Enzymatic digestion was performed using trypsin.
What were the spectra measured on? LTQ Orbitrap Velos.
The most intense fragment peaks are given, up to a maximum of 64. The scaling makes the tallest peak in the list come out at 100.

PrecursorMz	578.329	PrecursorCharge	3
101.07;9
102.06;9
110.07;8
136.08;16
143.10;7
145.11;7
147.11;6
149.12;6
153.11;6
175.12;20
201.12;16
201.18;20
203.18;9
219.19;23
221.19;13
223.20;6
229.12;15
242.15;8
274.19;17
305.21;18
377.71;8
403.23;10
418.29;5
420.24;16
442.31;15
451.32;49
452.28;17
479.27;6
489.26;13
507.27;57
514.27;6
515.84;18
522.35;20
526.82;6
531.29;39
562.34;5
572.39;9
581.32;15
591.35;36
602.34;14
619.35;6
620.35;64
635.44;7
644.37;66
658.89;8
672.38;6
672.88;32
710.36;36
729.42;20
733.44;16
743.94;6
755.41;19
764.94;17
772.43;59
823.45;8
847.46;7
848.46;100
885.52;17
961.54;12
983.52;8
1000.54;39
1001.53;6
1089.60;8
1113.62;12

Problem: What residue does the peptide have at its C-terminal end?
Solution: It is arginine (R).

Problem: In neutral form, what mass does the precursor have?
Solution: Neutral mass = 3 × (m/z − 1.00728) = 1731.965 Da.

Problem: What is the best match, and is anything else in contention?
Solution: {"[iTRAQ8plex]-DSILDIQLQEVR": 0.99}

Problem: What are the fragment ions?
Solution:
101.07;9 Q immonium
102.06;9 E immonium
110.07;8 unknown
136.08;16 unknown
143.10;7 unknown
145.11;7 unknown
147.11;6 unknown
149.12;6 unknown
153.11;6 unknown
175.12;20 y1
201.12;16 internal SI
201.18;20 unknown
203.18;9 unknown
219.19;23 unknown
221.19;13 unknown
223.20;6 unknown
229.12;15 internal LD
242.15;8 internal IQ
274.19;17 y2
305.21;18 unknown
377.71;8 y6-H2O^2
403.23;10 y3
418.29;5 unknown
420.24;16 b1
442.31;15 unknown
451.32;49 unknown
452.28;17 unknown
479.27;6 a2
489.26;13 b2-H2O
507.27;57 b2
514.27;6 y4-NH3
515.84;18 unknown
522.35;20 unknown
526.82;6 unknown
531.29;39 y4
562.34;5 unknown
572.39;9 unknown
581.32;15 unknown
591.35;36 unknown
602.34;14 b3-H2O
619.35;6 unknown
620.35;64 b3
635.44;7 unknown
644.37;66 y5
658.89;8 unknown
672.38;6 unknown
672.88;32 unknown
710.36;36 unknown
729.42;20 unknown
733.44;16 b4
743.94;6 unknown
755.41;19 y6-NH3
764.94;17 unknown
772.43;59 y6
823.45;8 unknown
847.46;7 unknown
848.46;100 b5
885.52;17 y7
961.54;12 b6
983.52;8 y8-NH3
1000.54;39 y8
1001.53;6 unknown
1089.60;8 b7
1113.62;12 y9

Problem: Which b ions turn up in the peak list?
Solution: b1, b2, b3, b4, b5, b6 and b7.

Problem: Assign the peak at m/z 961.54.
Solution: m/z 961.54 represents b6, namely the first 6 residues (DSILDI), charge 1+.